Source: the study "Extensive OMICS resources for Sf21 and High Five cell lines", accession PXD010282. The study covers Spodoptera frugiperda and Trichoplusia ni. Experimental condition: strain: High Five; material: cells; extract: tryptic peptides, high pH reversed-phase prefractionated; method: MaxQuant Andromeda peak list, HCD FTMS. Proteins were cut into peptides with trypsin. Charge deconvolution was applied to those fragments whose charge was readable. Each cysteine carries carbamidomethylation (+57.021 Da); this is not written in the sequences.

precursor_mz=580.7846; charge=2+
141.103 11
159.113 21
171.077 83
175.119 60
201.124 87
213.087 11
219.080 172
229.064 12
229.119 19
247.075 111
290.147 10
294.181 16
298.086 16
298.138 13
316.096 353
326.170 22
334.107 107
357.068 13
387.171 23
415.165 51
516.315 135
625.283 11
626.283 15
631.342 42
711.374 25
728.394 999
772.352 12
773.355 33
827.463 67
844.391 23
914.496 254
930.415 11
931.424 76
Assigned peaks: 175.12 = y1 +R, 290.15 = y2 +D, 516.32 = y4 +LI, 631.34 = y5 +D, 728.39 = y6 +P, 827.46 = y7 +V, 914.50 = y8 +S, 247.08 = b2 +DM, 334.11 = b3 +S, 711.37 = y6-17, 229.06 = b2-18, 316.10 = b3-18, 415.17 = b4-18, 219.08 = a2, 201.12 = int. DL-28, 213.09 = int. PD, 229.12 = int. DL, 326.17 = int. PDL
ID: DMSVPDLIDR
Confidence in the match: very strong, 99%
Molecular formula: C48H81N13O18S | Calculated monoisotopic mass: 1159.5543 Da | Bonds covered: 7 of 9 | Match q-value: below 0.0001 | Source protein: Uncharacterized protein LOC113495662 isoform X1 (LOC113495662, A0A7E5VPU9) | Position in protein: 142-151 | Stretches of unproven order: D1-M2